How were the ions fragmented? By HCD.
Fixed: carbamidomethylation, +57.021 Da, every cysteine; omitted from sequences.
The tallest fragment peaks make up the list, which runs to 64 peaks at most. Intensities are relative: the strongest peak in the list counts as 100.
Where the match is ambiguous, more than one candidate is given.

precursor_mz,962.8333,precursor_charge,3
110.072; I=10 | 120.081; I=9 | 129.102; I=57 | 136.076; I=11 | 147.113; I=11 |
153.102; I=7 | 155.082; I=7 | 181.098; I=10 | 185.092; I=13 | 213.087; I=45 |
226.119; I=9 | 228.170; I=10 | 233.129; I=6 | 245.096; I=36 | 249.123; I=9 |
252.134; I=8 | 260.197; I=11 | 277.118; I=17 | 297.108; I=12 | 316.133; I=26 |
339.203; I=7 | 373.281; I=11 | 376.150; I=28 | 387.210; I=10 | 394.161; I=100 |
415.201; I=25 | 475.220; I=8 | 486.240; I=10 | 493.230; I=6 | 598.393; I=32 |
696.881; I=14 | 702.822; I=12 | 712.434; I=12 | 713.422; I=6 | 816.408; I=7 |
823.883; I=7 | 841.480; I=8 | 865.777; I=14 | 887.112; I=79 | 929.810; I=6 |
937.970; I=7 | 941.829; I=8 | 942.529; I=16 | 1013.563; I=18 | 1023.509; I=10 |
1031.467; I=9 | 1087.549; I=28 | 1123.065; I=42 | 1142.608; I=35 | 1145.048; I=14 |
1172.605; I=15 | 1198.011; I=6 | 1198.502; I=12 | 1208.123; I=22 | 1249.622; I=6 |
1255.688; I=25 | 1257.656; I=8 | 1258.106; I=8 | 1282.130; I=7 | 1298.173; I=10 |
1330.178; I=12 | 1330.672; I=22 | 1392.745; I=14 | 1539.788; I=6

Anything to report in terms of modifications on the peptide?
Yes, the peptide carries oxidation on M4.

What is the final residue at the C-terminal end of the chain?
That is lysine (K).

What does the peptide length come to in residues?
Residue count: 27.

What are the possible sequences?
- VKPM[+15.9949]AVAGANQYTFHLEATENPGALIK [99%]

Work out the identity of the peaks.
110.072 = imm. H | 120.081 = imm. F | 129.102 = y1-H2O | 136.076 = imm. Y | 147.113 = y1 | 226.119 = internal PGA | 228.170 = b2 | 260.197 = y2 | 316.133 = internal PM[+15.9949]A | 339.203 = internal PGAL | 373.281 = y3 | 415.201 = internal PM[+15.9949]AV | 486.240 = internal PM[+15.9949]AVA | 598.393 = y6 | 696.881 = y13++ | 712.434 = y7 | 816.408 = b15++ | 841.480 = y8 | 887.112 = y25+++ | 929.810 = y26+++ | 942.529 = y9 | 1013.563 = y10 | 1023.509 = b19++ | 1087.549 = y20++ | 1123.065 = y21++ | 1142.608 = y11 | 1145.048 = b21++ | 1172.605 = y22++ | 1208.123 = y23++ | 1255.688 = y12 | 1298.173 = y25-CH4SO++ | 1330.178 = y25++ | 1330.672 = y25++ iso1 | 1392.745 = y13